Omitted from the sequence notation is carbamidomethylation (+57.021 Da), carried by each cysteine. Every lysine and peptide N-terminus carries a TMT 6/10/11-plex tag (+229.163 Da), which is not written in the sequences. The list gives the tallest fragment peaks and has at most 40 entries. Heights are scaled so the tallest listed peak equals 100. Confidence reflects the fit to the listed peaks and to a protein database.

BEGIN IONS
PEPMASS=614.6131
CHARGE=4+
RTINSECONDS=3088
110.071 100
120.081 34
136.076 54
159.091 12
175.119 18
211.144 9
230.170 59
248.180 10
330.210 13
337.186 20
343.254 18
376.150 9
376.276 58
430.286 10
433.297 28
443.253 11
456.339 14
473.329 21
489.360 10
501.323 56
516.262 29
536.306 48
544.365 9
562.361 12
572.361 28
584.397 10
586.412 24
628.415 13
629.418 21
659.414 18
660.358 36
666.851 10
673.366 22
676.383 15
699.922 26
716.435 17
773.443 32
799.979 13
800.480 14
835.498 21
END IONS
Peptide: ILQINKDDVTALHCK
Estimated probability: 99%
Mods: only the fixed ones; Calculated mass: 2454.4237 Da; Error: -0.2 ppm; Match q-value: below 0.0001; Order taken from the database: I4-D8, V9-T10
Ion assignments: 110.07 is imm(H) | 230.17 is intact tag | 337.19 is y3(2+) | 343.25 is b1 | 376.28 is y1 | 456.34 is b2 | 536.31 is y2 | 584.40 is b3 | 673.37 is y3 | 699.92 is b8(2+) | 799.98 is b10(2+) | 800.48 is b10(2+) isotope | 835.50 is b11(2+)

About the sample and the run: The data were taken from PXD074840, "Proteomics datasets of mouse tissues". Material from Mus musculus was analysed. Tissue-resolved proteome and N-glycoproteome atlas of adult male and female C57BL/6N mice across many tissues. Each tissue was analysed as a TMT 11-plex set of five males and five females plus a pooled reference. Sample conditions: strain: C57BL/6N; sex: male and female mixed in TMT set. The proteins had been digested by trypsin. For these measurements the instrument was Orbitrap Exploris 240 and fragmentation was done by HCD.